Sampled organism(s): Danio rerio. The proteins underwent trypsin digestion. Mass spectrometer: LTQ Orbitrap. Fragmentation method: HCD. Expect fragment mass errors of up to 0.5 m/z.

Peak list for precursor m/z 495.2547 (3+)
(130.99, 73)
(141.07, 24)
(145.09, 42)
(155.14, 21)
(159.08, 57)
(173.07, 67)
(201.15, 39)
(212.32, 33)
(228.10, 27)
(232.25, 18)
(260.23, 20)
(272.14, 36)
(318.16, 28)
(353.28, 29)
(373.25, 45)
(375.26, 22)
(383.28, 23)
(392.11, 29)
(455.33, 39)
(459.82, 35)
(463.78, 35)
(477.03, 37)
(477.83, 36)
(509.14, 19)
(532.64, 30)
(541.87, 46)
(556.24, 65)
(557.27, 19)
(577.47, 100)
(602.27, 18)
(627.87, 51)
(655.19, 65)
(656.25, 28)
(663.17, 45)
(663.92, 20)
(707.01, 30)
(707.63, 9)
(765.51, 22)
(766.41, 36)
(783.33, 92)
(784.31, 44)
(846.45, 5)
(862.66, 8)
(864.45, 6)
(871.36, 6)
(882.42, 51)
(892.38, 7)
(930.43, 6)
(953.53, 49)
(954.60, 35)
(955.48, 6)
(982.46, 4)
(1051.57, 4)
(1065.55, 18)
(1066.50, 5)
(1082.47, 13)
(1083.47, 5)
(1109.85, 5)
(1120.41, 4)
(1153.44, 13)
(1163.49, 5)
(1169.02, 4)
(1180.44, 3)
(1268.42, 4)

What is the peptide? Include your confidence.
* ASATAEAVQVTHNGK, probability 99%

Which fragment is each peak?
577.47 y11 2+, 783.33 y7, 130.99 a2, 655.19 y6, 556.24 y5, 159.08 b2, 627.87 y12 2+, 882.42 y8, 953.53 y9, 541.87 y10 2+, 663.17 y13 2+, 784.31 y7 iso1, 455.33 y4, 477.03 y9 2+, 954.60 y9 iso1, 707.01 y14 2+, 392.11 y7 2+, 318.16 y3, 656.25 y6 iso1, 228.10 y4 2+, 141.07 b2-H2O, 383.28 y7-H2O 2+, 557.27 y5 iso1, 602.27 b7, 1065.55 y10-NH3, 1082.47 y10, 1153.44 y11, 864.45 y8-H2O, 1083.47 y10 iso1, 1066.50 y10-NH3 iso1

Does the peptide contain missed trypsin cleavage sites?
No.

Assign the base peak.
The peak at m/z 577.47 is assigned to y11 2+, which represents the last 11 residues (AEAVQVTHNGK), charge 2+.